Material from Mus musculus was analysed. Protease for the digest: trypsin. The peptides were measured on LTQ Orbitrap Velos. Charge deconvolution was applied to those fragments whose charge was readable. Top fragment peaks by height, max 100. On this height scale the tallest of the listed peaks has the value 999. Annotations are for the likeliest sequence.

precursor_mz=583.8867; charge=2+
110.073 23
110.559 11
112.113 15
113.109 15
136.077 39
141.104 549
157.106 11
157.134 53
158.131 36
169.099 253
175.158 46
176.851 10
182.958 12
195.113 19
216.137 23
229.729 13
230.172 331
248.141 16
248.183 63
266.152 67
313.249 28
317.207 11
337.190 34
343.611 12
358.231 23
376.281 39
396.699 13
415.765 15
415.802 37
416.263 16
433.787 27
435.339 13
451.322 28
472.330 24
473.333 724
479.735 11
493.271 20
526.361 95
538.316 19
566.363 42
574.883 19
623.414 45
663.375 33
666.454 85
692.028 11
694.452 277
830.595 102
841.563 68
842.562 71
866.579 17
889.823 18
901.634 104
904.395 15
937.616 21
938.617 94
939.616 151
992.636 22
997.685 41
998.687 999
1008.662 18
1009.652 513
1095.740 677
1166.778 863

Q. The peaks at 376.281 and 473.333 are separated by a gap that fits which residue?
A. Gap of 97.052 observed, consistent with residue mass 97.053 for proline (P).

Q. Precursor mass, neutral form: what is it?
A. Using (m/z − 1.00728) × 2, the mass is 1165.759 Da.

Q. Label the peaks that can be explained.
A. y1 +K[TMT6plex] at 376.281, y2 +P at 473.333, y3 +K[TMT6plex] at 830.595, y4 +A at 901.634, y4²⁺ at 451.322, y5 +P at 998.687, y6 +P at 1095.740, b2 +AP at 169.099, b3 +P at 266.152, b4 +A at 337.190, b5 +K[TMT6plex] at 694.452, b3-H2O at 248.141, a2 at 141.104, a5 at 666.454, precursor-H2O²⁺ at 574.883, precursor at 1166.778, PP internal at 195.113, PAK[TMT6plex] internal at 526.361, PPAK[TMT6plex] internal at 623.414, intact tag at 230.172

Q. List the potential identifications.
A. APPAK[TMT6plex]PK[TMT6plex], confident

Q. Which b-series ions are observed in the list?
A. b2, b3, b4 and b5.

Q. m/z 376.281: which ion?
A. The peak at m/z 376.281 is y1: the last residue (K), charge 1+.